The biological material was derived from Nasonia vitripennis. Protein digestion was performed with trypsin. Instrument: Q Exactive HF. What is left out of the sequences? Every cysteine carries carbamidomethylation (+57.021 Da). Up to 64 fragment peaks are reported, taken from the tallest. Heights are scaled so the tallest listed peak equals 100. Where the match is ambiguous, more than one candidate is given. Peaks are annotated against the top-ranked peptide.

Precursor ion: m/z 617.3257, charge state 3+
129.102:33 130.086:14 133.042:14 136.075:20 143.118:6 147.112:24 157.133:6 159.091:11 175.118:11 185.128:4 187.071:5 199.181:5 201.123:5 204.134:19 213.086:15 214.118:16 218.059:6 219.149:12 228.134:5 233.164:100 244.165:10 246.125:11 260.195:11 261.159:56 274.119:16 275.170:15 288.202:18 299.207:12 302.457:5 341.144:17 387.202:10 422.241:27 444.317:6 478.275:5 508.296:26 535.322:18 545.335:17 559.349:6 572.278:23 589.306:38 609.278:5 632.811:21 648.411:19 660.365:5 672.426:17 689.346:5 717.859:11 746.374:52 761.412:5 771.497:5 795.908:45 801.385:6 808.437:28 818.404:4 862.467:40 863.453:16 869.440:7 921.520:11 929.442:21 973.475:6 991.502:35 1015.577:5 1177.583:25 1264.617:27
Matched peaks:
129.102 → y1-H2O
130.086 → y1-NH3
133.042 → imm(C(cam))
147.112 → y1
204.134 → y2
275.170 → y3
341.144 → int. QPD
387.202 → int. LCL
422.241 → y4
535.322 → y5
572.278 → b5-NH3
589.306 → b5
648.411 → y6
801.385 → b7
808.437 → y7
921.520 → y8
929.442 → b8
Candidate: KFNAQPDQLCLIFAGK
Estimated confidence: secure
Lower-ranked matches: none
PTMs: only the fixed ones | Formula: C84H132N22O23S | Theoretical neutral mass: 1848.9556 Da | Explained intensity: 31% | Backbone bonds with an ion: 10 of 15 | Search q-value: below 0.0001 | Neutral mass: 1848.955 Da | Residues whose order the peaks leave open: K1-Q5, P6-D7
Another precursor seems to contribute: CGPM(+15.99)VLDALIK, 2+, precursor 616.82. Ions: b2 218.059, y2 260.195, y4 444.317, y6 672.426, y7 771.497, y9 1015.577